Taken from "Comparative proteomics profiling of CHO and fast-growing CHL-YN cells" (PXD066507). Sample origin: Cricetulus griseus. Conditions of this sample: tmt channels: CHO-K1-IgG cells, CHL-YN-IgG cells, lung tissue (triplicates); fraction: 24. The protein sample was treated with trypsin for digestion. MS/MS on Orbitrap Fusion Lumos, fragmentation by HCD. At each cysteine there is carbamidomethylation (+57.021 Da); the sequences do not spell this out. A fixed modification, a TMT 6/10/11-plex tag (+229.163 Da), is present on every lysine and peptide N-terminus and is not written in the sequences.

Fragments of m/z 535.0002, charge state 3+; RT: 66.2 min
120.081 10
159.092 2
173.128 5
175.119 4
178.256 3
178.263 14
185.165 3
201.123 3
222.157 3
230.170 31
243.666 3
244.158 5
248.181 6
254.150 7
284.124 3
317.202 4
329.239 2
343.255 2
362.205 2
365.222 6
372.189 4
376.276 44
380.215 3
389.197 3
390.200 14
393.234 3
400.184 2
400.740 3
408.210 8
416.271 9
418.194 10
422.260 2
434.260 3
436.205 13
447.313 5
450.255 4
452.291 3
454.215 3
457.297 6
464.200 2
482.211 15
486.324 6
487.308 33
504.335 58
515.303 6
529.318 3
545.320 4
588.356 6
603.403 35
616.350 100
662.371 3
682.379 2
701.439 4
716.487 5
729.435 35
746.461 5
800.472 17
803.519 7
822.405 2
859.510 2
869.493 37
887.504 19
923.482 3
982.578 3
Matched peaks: SL-28 internal 173.128; SL internal 201.123; whole tag 230.170; y2-17(2+) 244.158; b1 317.202; y1 376.276; b2 416.271; y2-18 486.324; b3 487.308; y2 504.335; parent-17(3+) 529.318; a4 588.356; y3 603.403; b4 616.350; a5 701.439; y4 716.487; b5 729.435; b6 800.472; y5 803.519; a7 859.510; b7-18 869.493; b7 887.504; b8-18 982.578
Call: SVAEIASLVQK
Probability: 99%
Elemental formula: C66[13C]8H129N15[15N]2O21
Cleavages seen: 10 of 10
Neutral mass: 1601.979 Da